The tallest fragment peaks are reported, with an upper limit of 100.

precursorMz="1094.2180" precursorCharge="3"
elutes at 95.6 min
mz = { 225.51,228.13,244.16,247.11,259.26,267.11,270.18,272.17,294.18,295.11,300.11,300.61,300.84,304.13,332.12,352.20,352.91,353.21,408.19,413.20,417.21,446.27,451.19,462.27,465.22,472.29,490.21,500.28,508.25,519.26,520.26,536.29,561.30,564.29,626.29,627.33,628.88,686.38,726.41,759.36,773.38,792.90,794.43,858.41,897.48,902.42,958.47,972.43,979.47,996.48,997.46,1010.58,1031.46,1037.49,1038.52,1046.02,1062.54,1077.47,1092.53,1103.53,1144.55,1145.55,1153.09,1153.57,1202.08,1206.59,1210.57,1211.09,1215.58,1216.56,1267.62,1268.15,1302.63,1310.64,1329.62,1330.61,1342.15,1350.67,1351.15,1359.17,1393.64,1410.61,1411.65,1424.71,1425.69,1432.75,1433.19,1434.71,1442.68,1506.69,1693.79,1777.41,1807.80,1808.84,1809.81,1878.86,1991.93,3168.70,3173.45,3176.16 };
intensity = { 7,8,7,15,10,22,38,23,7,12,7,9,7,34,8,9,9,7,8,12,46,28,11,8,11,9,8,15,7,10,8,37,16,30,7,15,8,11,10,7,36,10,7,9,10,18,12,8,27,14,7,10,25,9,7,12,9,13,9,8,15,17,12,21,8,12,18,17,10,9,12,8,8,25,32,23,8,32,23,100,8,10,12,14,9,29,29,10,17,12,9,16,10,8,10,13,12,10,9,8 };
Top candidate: LGVM(ox)FPSLDTLVLANNHLNAIEEPDDSLAR
Estimated confidence: 0.99
PTMs: oxidation on M4 | Molecular formula: C143H230N38O48S | Backbone bonds with an ion: 16 of 29 | From protein: Tubulin-specific chaperone cofactor E-like protein (TBCEL, Q5QJ74) | Protein's organism: Homo sapiens | Precursor neutral mass: 3279.632 Da
Matched peaks:
- 1359.17: y25++
- 417.21: b4
- 270.18: b3
- 536.29: a5
- 773.38: y7
- 304.13: int(GVM(ox))
- 1329.62: y12
- 1350.67: y25-NH3++
- 564.29: b5
- 446.27: y4
- 1031.46: y9
- 902.42: y8
- 1145.55: y10 iso1
- 561.30: y5
- 500.28: b5-CH4SO
- 627.33: int(PSLDTL)
- 1144.55: y10
- 1424.71: y13-H2O
- 996.48: y18++
- 1878.86: y17
- 413.20: int(PSLD)
- 958.47: b9-H2O
- 1153.09: y21++
- 1046.02: y19++
- 1215.58: y11
- 1425.69: y13-NH3
- 1693.79: y15
- 1202.08: y22-NH3++

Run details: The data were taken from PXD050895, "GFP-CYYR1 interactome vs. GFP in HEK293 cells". The sample was prepared from Homo sapiens. The sample: strain: HEK293; material: cell lysate; extract: GFP-Trap affinity pull-down. Enzyme used for proteolysis: trypsin. Instrument = Q Exactive HF-X; fragmentation = HCD.